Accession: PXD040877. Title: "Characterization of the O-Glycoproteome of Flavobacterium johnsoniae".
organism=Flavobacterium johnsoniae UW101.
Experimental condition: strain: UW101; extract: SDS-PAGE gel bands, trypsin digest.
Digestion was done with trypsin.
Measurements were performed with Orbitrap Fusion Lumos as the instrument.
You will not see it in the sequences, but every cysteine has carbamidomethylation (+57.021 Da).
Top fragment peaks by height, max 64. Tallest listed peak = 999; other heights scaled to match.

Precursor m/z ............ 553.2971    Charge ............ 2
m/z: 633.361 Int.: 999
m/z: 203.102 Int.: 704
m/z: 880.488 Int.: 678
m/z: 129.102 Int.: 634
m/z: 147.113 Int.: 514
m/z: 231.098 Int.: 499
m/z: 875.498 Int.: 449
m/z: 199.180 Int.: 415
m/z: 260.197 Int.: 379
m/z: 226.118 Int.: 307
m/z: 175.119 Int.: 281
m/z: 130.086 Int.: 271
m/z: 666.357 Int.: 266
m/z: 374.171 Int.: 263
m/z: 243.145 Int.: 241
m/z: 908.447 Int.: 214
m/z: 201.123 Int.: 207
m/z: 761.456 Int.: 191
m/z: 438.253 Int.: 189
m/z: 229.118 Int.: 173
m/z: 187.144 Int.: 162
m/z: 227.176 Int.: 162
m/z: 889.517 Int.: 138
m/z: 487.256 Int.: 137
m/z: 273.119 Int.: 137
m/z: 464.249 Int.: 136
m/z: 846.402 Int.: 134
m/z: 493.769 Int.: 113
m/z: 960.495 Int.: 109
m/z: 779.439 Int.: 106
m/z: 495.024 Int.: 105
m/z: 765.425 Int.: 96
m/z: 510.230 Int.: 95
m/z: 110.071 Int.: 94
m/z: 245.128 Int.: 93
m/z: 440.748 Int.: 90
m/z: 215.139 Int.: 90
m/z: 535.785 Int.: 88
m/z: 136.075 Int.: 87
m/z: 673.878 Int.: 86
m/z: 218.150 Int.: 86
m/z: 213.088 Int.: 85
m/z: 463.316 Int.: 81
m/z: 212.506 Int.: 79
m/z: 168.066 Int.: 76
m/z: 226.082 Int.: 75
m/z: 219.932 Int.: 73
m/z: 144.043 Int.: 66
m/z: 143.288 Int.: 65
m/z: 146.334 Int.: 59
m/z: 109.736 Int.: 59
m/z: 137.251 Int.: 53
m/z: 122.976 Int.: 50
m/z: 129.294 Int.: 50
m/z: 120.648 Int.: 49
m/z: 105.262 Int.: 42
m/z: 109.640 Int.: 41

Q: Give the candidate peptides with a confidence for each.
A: TENKPFELK [99%]

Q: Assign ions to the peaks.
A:
147.113,y1 +K
260.197,y2 +L
633.361,y5 +PFE
761.456,y6 +K
875.498,y7 +N
438.253,y7²⁺
231.098,b2 +TE
846.402,b7
129.102,y1-H2O
130.086,y1-NH3
493.769,y8-H2O²⁺
213.088,b2-H2O
203.102,a2
243.145,int NK
245.128,int PF
374.171,int PFE
487.256,int PFEL

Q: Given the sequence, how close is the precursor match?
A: Calc. m/z 553.2980, error -1.7 ppm.

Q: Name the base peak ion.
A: m/z 633.361 is y5: the last 5 residues (PFELK), charge 1+.

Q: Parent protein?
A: Uroporphyrinogen-III synthase (Fjoh_0945, A5FLE6), residues 36 to 44.